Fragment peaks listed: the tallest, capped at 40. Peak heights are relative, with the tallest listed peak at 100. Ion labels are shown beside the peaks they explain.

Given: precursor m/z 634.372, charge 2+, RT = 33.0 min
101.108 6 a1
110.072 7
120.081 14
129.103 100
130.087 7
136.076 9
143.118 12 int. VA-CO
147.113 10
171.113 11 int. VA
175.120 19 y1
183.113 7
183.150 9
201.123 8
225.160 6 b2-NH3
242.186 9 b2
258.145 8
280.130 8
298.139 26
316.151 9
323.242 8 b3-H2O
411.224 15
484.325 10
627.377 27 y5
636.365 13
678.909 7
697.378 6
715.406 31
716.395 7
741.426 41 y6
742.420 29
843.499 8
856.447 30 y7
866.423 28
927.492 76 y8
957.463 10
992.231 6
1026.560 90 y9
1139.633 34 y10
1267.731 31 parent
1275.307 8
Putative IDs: {"KLVADNPELLR": "99%"}
PTMs: none | Formula: C56H98N16O17 | Theoretical neutral mass: 1266.7296 Da | Intensity explained: 50% | Bond coverage: 7 of 10 | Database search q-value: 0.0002 | Taxon: Candida albicans | Residues whose order the peaks leave open: P7-L10

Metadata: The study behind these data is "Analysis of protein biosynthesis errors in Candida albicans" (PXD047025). Organism(s): Candida albicans. Conditions of this sample: strain: T0; genotype: wild type; material: cells; medium: YPD; time: exponential phase (OD 1.0-1.5). Digestion: trypsin. The mass spectrometer was Q Exactive.